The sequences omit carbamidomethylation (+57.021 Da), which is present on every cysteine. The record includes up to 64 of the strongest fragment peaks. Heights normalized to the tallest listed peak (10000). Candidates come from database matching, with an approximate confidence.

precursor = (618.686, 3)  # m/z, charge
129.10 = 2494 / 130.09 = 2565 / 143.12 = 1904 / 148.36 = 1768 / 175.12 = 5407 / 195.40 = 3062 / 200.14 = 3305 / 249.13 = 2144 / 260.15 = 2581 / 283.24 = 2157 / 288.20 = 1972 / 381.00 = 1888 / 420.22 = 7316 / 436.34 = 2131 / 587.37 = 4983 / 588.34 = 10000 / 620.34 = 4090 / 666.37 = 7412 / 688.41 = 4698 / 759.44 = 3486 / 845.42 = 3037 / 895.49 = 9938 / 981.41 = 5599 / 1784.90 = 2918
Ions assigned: 895.49 (b9), 175.12 (y1), 587.37 (y5), 688.41 (y6), 759.44 (y7), 288.20 (y2)
Best candidate: APLSGQLLDISATGAK[Carbamyl]LR (40%)

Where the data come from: Sample origin: Pseudomonas aeruginosa BWHPSA046. Sample details: strain: PAO1; material: total cell lysate; extract: streptavidin enrichment of desthiobiotin-clicked proteins. The peptides result from digestion with trypsin. These spectra were measured on Q Exactive Plus. Fragment peaks have been charge-reduced to 1+ wherever their charge could be determined.